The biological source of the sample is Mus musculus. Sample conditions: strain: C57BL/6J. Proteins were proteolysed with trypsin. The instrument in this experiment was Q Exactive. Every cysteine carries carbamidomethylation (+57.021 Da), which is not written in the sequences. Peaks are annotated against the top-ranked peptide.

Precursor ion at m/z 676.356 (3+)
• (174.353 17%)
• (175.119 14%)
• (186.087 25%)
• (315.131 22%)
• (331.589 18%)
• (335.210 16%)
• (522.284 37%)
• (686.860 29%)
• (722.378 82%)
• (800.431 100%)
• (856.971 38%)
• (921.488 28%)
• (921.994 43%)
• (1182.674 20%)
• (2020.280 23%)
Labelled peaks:
* 175.119 = y1
* 186.087 = b2
* 315.131 = b3
* 522.284 = y8^2
* 686.860 = y11^2
* 722.378 = y12^2
* 800.431 = y13^2
* 856.971 = y14^2
* 921.488 = y15^2
* 921.994 = y15^2 13C
What it could be:
1) ANELK[+27.9949]ATIDQNLEDLRR | possible, 40%
Precursor neutral mass: 2026.046 Da